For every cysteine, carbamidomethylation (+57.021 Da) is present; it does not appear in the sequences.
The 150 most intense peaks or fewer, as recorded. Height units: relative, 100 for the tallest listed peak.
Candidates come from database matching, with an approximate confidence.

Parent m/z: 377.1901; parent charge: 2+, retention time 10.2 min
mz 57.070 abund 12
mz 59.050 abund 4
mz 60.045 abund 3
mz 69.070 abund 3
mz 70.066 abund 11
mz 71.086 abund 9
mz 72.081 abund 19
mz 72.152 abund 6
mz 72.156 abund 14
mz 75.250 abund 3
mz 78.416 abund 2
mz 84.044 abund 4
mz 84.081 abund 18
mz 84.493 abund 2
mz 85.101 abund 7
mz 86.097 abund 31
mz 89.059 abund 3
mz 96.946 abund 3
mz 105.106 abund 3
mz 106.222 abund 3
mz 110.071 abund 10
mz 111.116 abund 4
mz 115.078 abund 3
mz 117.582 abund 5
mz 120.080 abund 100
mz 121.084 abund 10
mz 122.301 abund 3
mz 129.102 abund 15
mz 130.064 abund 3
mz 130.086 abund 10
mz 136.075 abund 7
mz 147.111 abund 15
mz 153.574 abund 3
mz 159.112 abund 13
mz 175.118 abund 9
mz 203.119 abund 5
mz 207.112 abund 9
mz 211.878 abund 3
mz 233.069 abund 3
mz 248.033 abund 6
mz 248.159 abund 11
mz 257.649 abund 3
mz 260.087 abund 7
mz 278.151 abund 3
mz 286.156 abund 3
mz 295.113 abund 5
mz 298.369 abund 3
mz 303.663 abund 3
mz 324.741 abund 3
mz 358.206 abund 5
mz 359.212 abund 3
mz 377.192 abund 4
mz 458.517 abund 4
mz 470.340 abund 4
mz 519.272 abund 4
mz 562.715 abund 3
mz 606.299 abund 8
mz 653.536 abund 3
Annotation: Imm-F (120.080); Imm-V (72.081); Imm-K-NH3 (84.081); y1-H2O (129.102); y1 (147.111); y2 (248.159); y1-NH3 (130.086); Imm-F isotope (121.084); a2 (207.112); y6 (606.299); internal SGD (260.087); parent^2 (377.192); y5 (519.272); Imm-S (60.045)
Possible sequences:
- FSGDVTK (high)
Modified residues: none | Formula: C33H52N8O12 | Monoisotopic mass: 752.3705 Da | Bond coverage: 4 of 6 | Protein match: Inosine-5'-monophosphate dehydrogenase (guaB, A0A0K2G9X3) | Location: 342-348 | Residues whose order the peaks leave open: G3-V5

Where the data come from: Sample organism: Nitrospira moscoviensis. Sample conditions: run type: fraction series; strain: M-1; genome: NZ_CP011801.1; material: cells; medium: NOB mineral salts medium with nitrite; setting: membrane bioreactor, steady state; extract: soluble protein fraction, high pH reversed-phase fractionated; fraction: high pH fraction 8. Digestion enzyme: trypsin. Spectra were acquired on Q Exactive.